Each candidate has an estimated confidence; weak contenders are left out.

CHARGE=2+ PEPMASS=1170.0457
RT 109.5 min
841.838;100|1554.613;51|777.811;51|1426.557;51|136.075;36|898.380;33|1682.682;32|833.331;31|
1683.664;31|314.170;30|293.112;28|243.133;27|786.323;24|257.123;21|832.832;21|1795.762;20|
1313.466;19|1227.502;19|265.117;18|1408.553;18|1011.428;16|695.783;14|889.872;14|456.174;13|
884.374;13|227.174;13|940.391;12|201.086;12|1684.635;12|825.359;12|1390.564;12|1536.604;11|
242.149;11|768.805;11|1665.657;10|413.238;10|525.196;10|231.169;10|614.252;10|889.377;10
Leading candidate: EYYSEADASHC[Carbamidomethyl]IQQILEAVL [fairly confident, 90%]
Modifications: carbamidomethylation on C11; Molecular formula: C102H155N25O36S; Intensity explained: 81%; Precursor neutral mass: 2338.077 Da; Cleavage: one end was not made by the enzyme
Explained peaks: 136.075 -> imm. Y; 201.086 -> int(EA); 227.174 -> int(IL); 231.169 -> y2; 242.149 -> int(IQ); 243.133 -> int(LE); 257.123 -> int(QQ); 265.117 -> a2; 293.112 -> b2; 314.170 -> int(LEA); 413.238 -> y4-H2O; 456.174 -> b3; 525.196 -> b4-H2O; 768.805 -> b13-H2O++; 777.811 -> b13++; 832.832 -> b14-H2O++; 833.331 -> b14-NH3++; 841.838 -> b14++; 889.377 -> b15-H2O++; 889.872 -> b15-NH3++; 898.380 -> b15++; 1313.466 -> b11; 1408.553 -> b12-H2O; 1426.557 -> b12; 1536.604 -> b13-H2O; 1554.613 -> b13; 1665.657 -> b14-NH3; 1682.682 -> b14; 1795.762 -> b15

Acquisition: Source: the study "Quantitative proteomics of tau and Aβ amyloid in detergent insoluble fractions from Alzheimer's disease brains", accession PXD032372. The sample originates from Homo sapiens. Sample conditions: material: frontal cortex; clinical group: Alzheimer's disease. Cleaved with trypsin. MS2 spectra: HCD, acquired on Orbitrap Eclipse.